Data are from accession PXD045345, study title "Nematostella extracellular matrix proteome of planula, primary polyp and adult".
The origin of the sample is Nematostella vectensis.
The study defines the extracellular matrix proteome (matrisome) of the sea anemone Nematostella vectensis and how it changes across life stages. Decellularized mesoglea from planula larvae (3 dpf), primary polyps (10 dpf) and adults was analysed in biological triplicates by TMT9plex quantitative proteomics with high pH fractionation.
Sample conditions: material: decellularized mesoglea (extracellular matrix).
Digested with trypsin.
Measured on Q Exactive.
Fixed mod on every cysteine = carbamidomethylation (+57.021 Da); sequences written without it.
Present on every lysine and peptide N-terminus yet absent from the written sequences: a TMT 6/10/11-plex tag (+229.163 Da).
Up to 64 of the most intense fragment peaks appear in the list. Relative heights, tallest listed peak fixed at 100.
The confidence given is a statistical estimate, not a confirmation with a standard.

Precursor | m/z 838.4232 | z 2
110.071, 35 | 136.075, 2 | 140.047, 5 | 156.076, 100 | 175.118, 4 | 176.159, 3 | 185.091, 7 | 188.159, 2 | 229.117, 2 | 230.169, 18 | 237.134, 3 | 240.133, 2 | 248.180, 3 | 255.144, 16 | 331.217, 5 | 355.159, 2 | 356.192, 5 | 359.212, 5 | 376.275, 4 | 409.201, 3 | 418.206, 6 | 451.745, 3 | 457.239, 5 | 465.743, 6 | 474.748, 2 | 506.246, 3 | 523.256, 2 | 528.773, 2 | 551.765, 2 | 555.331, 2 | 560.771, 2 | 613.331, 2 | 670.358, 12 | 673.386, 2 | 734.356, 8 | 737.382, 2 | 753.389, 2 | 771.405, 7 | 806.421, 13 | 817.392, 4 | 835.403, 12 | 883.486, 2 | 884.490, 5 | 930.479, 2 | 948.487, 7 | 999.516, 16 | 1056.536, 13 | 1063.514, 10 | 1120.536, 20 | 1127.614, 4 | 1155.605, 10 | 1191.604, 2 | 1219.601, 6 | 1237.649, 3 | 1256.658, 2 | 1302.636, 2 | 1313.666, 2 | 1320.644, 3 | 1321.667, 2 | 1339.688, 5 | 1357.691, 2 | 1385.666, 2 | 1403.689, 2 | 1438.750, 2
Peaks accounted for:
m/z 156.076: y(1) +H
m/z 255.144: y(2) +V
m/z 356.192: y(3) +T
m/z 457.239: y(4) +T
m/z 613.331: y(6) +GV
m/z 359.212: b(1) +E
m/z 506.246: b(2) +M[Oxidation]
m/z 734.356: b(4) +LD
m/z 835.403: b(5) +T
m/z 948.487: b(6) +I
m/z 1063.514: b(7) +D
m/z 1120.536: b(8) +G
m/z 1219.601: b(9) +V
m/z 1320.644: b(10) +T
m/z 237.134: y(2)-H2O
m/z 555.331: b(3)-CH4SO
m/z 670.358: b(4)-CH4SO
m/z 771.405: b(5)-CH4SO
m/z 817.392: b(5)-H2O
m/z 884.490: b(6)-CH4SO
m/z 930.479: b(6)-H2O
m/z 999.516: b(7)-CH4SO
m/z 1056.536: b(8)-CH4SO
m/z 1155.605: b(9)-CH4SO
m/z 1256.658: b(10)-CH4SO
m/z 1302.636: b(10)-H2O
m/z 1357.691: b(11)-CH4SO
m/z 1403.689: b(11)-H2O
m/z 331.217: a(1)
m/z 1191.604: a(9)
m/z 806.421: prec-CH4SO²⁺
m/z 229.117: internal LD
m/z 110.071: Imm-H
m/z 230.169: intact tag
Leading candidate: EM[Oxidation]LDTIDGVTTVH
Match probability: 99%
Monoisotopic mass: 1674.8337 Da
Bonds covered: 11 of 12
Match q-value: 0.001
Neutral mass: 1674.832 Da
Peptide ends: one end was not made by the enzyme
Order not shown by the fragments: L3-D4